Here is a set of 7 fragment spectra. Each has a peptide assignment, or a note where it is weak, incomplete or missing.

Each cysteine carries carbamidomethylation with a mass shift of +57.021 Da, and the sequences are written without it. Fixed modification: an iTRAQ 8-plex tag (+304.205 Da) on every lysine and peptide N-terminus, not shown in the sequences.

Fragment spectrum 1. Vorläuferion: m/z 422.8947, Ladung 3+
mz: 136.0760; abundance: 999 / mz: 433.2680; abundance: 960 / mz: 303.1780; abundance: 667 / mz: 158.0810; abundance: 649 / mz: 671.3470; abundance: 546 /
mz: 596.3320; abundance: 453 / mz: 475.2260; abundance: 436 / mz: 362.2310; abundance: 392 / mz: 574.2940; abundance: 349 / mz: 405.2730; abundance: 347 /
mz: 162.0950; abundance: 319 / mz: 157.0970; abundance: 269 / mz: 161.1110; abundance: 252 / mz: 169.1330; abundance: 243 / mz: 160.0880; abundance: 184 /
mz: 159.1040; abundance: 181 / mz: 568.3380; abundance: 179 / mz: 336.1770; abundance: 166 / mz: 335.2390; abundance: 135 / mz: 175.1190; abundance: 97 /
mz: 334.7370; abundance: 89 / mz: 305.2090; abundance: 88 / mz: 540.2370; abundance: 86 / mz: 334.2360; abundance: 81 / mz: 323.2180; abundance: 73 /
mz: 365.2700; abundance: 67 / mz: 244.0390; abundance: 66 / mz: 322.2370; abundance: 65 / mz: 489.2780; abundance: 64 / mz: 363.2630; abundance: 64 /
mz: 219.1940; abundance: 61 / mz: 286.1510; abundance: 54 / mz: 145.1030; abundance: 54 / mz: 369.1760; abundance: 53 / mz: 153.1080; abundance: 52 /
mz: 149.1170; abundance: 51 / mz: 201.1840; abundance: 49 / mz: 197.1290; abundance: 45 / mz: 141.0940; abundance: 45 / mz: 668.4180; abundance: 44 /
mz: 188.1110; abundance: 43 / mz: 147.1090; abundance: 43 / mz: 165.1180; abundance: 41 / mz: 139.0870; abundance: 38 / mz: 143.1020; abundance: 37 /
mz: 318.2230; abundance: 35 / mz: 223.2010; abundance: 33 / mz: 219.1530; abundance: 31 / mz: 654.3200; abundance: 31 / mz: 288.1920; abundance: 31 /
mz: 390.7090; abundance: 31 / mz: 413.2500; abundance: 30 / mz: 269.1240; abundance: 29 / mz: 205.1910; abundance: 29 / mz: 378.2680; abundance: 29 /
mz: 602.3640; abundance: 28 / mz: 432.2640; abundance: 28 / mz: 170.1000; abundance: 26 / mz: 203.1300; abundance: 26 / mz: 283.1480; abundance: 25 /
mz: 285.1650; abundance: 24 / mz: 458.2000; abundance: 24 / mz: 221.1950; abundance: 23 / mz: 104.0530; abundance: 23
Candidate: GAYPVGDQR
Probability: 95%
Peaks accounted for: 136.0760 imm. Y | 433.2680 b2 | 303.1780 y2 | 671.3470 y6 | 596.3320 b3 | 475.2260 y4 | 362.2310 b1 | 574.2940 y5 | 405.2730 a2 | 157.0970 int(VG) | 169.1330 int(PV-CO) | 568.3380 a3 | 336.1770 y6++ | 175.1190 y1 | 334.2360 a1 | 286.1510 y2-NH3 | 369.1760 int(PVGD) | 197.1290 int(PV) | 654.3200 y6-NH3 | 285.1650 y2-H2O | 458.2000 y4-NH3

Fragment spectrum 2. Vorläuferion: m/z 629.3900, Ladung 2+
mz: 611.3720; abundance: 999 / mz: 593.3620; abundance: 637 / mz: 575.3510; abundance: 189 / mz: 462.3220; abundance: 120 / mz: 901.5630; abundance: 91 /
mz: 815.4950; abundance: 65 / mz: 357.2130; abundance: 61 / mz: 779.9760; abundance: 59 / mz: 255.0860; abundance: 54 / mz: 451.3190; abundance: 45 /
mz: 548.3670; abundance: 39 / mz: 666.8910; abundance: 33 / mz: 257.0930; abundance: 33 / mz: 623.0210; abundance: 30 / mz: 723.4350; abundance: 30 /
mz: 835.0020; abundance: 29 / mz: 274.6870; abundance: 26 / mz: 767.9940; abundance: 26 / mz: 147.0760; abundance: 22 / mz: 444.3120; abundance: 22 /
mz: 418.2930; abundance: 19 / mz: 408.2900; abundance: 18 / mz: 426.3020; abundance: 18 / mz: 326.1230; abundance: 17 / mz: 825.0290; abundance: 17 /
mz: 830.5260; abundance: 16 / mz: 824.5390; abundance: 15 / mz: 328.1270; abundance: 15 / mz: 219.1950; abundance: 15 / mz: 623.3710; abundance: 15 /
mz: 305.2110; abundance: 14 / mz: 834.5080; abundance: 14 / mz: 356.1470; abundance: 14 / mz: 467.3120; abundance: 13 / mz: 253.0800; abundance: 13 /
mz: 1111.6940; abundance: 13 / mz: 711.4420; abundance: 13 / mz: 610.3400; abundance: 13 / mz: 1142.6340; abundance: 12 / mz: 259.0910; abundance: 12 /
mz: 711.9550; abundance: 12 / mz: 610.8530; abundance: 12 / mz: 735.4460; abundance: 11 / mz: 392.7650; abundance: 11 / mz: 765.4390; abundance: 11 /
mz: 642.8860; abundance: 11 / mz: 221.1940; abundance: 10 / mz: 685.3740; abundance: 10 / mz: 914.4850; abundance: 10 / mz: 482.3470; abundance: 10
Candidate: ILADLAPLQ
Probability: 35%
Peaks accounted for: 901.5630 b6 | 357.2130 y3 | 147.0760 y1 | 418.2930 b1 | 830.5260 b5 | 305.2110 tag ion | 1111.6940 b8

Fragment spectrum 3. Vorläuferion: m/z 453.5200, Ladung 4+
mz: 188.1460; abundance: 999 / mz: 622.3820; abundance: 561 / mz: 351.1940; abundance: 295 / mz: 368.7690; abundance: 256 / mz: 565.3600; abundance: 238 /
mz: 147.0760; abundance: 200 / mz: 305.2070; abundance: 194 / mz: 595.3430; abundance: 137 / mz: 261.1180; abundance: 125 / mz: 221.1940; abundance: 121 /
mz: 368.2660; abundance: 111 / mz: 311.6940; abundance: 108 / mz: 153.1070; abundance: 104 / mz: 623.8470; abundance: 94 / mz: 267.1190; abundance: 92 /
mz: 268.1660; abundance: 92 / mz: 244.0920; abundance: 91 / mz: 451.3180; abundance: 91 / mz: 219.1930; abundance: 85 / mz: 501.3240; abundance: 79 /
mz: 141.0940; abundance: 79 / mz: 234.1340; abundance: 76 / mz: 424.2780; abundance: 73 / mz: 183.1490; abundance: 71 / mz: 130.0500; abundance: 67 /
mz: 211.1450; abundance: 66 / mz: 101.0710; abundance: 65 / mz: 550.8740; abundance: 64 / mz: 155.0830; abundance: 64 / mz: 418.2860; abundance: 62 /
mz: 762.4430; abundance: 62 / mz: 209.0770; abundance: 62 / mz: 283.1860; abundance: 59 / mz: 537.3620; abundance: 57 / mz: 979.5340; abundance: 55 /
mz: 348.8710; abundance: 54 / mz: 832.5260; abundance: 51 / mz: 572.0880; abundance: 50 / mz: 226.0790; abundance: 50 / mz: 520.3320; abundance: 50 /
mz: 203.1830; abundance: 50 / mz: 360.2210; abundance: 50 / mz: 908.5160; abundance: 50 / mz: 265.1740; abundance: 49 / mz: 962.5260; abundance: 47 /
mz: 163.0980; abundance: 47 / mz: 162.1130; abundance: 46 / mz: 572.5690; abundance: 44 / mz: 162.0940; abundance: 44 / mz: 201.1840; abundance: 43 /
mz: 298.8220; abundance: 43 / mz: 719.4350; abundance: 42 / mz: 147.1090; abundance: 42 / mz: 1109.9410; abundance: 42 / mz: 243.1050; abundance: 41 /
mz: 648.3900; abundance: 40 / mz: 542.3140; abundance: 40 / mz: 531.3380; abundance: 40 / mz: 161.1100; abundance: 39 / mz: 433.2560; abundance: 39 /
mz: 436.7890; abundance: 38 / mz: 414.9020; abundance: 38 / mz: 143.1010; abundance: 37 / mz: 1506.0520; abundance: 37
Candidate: FLGPLASKQNQ
Probability: 95%
Peaks accounted for: 622.3820 b3 | 565.3600 b2 | 147.0760 y1 | 595.3430 y8++ | 261.1180 y2 | 623.8470 y9++ | 268.1660 int(LGP) | 244.0920 y2-NH3 | 424.2780 a1 | 130.0500 y1-NH3 | 101.0710 imm. Q | 537.3620 a2 | 979.5340 y6 | 832.5260 b5 | 908.5160 y5 | 962.5260 y6-NH3 | 719.4350 b4 | 243.1050 y2-H2O | 648.3900 int(SKQ)

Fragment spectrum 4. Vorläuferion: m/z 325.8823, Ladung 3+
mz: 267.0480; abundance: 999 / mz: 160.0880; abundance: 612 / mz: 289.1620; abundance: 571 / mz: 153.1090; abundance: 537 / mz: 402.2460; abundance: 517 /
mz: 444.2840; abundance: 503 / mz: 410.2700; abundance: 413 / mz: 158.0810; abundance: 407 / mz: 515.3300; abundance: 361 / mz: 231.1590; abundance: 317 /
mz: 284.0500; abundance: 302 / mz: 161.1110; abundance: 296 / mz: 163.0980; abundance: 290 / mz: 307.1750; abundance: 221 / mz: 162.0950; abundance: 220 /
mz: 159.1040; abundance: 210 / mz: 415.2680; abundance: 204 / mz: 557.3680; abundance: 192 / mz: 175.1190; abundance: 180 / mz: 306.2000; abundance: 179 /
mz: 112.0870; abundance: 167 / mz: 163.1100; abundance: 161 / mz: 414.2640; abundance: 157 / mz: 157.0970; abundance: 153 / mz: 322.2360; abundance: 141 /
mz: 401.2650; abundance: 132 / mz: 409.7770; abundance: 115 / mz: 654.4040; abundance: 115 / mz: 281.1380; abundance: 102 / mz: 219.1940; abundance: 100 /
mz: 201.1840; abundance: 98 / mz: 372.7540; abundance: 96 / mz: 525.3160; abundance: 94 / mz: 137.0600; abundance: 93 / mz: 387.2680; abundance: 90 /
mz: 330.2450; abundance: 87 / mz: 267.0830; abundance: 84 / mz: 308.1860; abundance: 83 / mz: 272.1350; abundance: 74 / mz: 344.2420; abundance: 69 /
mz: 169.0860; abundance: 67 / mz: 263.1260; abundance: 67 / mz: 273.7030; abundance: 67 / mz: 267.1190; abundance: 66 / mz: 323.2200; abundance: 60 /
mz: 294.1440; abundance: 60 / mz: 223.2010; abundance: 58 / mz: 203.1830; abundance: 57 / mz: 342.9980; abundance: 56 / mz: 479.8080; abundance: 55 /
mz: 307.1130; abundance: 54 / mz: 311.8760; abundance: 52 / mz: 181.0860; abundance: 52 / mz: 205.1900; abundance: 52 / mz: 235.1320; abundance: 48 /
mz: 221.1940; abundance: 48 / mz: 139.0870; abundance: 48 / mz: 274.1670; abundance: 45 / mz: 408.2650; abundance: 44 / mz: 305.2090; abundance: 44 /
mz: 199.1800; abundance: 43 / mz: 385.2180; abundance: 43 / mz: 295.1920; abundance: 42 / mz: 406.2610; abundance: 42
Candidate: no peptide assigned

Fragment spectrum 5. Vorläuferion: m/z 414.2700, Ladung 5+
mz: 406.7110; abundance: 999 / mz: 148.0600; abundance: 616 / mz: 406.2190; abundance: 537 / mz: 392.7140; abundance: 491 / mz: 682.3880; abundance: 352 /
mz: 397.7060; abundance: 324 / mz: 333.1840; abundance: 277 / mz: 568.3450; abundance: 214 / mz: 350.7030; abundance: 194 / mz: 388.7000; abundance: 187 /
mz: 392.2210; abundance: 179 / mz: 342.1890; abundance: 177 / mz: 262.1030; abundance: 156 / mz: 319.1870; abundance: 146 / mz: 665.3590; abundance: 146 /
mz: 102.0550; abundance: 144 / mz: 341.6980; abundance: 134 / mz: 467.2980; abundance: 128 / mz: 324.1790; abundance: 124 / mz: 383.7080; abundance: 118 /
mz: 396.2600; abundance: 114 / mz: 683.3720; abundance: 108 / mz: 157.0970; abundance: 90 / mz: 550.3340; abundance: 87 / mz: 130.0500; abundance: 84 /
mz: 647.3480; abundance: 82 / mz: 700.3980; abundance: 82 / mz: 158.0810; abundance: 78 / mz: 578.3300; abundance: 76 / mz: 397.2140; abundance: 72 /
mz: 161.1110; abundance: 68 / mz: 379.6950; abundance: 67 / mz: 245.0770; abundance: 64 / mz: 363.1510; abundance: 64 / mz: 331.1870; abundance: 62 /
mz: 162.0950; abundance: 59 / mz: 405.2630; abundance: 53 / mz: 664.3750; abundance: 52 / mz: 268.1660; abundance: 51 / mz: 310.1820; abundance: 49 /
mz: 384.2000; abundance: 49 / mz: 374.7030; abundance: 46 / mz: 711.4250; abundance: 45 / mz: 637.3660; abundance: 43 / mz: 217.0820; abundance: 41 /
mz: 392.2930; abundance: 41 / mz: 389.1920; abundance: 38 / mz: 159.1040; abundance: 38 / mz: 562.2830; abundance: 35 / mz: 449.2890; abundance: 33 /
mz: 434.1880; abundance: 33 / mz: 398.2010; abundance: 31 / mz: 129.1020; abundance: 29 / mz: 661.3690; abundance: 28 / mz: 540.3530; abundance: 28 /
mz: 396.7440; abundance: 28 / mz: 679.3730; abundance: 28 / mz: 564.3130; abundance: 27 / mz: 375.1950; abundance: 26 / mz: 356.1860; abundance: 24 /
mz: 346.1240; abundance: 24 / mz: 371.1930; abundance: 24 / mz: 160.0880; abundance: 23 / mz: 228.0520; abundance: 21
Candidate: no reliable match

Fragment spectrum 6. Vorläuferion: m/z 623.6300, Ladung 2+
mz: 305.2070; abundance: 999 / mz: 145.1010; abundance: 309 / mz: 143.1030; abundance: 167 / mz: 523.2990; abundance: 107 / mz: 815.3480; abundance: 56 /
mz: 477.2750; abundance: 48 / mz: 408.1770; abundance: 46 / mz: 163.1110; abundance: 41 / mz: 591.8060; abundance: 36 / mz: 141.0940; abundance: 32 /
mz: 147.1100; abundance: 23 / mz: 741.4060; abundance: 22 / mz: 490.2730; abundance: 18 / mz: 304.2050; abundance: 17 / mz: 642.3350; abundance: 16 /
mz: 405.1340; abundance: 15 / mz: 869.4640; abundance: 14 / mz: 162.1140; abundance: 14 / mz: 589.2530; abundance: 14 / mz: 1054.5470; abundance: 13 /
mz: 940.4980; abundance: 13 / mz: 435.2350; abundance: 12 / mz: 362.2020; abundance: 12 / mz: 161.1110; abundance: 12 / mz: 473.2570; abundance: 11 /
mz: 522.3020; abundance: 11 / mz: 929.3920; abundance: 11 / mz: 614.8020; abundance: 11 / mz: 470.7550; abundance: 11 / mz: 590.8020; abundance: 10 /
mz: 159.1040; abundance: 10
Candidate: unidentified

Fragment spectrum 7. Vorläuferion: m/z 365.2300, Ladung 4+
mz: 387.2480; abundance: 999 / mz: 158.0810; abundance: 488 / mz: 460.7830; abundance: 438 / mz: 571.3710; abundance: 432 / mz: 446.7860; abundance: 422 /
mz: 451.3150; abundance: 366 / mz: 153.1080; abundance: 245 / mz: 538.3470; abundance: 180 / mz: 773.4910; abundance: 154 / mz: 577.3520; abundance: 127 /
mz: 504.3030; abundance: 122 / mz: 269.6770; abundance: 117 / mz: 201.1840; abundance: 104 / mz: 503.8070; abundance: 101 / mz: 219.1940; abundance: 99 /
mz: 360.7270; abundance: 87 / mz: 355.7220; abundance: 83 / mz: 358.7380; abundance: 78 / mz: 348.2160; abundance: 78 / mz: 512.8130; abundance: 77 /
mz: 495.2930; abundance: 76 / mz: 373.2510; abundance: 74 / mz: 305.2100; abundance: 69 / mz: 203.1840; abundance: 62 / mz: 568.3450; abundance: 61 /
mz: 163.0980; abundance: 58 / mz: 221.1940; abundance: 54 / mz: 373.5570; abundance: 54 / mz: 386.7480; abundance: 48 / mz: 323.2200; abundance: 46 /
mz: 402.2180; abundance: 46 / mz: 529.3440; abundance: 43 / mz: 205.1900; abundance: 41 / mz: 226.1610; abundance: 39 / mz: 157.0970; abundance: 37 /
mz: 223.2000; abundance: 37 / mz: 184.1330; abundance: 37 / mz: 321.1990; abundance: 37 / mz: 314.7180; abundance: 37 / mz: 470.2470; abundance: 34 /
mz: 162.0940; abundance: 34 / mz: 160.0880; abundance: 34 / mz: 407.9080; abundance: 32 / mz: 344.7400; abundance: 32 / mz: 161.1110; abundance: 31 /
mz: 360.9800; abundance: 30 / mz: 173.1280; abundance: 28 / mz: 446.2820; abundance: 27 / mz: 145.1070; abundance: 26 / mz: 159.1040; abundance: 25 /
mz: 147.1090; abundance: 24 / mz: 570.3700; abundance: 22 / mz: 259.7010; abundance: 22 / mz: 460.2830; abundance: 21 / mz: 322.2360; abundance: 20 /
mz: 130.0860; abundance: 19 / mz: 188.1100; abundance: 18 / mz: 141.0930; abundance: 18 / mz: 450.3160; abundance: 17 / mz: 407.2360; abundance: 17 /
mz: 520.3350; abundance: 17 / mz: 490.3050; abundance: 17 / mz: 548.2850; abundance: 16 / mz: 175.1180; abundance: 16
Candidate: RLAAGFSK
Probability: 70%
Peaks accounted for: 387.2480 b5++ | 460.7830 b6++ | 451.3150 y1 | 538.3470 y2 | 773.4910 b5 | 504.3030 b7++ | 269.6770 y2++ | 360.7270 prec-H2O++++ | 358.7380 b4++ | 495.2930 b7-H2O++ | 305.2100 tag ion | 323.2200 b3++ | 226.1610 y1++ | 360.9800 prec-H2O++++ iso1 | 407.2360 y5++ | 520.3350 y2-H2O

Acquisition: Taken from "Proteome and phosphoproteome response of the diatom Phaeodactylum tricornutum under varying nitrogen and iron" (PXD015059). Species of origin: Phaeodactylum tricornutum. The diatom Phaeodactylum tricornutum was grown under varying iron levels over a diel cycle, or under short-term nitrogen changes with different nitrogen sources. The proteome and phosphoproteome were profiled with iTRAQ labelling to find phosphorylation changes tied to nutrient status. The sample was digested using trypsin. MS used: LTQ Orbitrap Velos.